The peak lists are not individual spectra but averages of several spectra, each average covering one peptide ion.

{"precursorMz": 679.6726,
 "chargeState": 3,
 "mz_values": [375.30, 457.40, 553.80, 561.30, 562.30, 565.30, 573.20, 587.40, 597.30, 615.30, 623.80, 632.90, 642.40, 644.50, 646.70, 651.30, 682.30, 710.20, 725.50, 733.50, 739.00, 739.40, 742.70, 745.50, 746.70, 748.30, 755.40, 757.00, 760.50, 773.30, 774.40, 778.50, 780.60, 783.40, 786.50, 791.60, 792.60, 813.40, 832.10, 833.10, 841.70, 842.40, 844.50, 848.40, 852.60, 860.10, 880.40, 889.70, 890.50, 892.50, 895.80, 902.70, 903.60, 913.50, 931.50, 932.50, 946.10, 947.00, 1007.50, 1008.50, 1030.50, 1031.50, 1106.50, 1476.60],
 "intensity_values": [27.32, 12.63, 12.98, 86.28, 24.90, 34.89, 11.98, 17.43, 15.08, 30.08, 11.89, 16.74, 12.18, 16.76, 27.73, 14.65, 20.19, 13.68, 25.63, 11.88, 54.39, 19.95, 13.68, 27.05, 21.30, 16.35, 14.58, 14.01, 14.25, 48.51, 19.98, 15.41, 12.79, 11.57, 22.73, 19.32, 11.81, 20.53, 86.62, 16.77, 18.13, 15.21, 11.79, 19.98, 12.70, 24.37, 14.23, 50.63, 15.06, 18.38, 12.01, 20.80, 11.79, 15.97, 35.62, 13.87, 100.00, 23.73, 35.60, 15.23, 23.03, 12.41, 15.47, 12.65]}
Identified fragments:
- y3, 375.30
- y4, 561.30
- y6, 745.50
- y8, 1007.50
- y9, 1106.50
- y9^2, 553.80
- y11^2, 632.90
- b8, 773.30
- b10, 931.50
- b11, 1030.50
- b12^2, 573.20
- b13^2, 646.70
- b14^2, 682.30
- b15, 1476.60
- b15^2, 739.00
- b16^2, 832.10
- b17^2, 889.70
- b18^2, 946.10
- b8-18, 755.40
- b10-18^2, 457.40
- y15^2 or b9-18, 842.40
- y7 or y16^2, 892.50
- y4 M+1, 562.30
- b8 M+1, 774.40
- b10 M+1, 932.50
- y8 M+1, 1008.50
- b11 M+1, 1031.50
Likeliest peptide: GPVTM[Oxidation]SAISAVDM[Oxidation]ALWDIK (0.99)
Intensity explained: 57% | From protein: Starvation-sensing protein RspA (rspA, P38104) | Location: 79-97 | Species: Escherichia coli | Order taken from the database: G1-I8, S9-A10

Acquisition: Origin (species): Escherichia coli. Spectra were acquired by CID fragmentation. Fragments were measured at unit resolution, so match them within 0.5 m/z.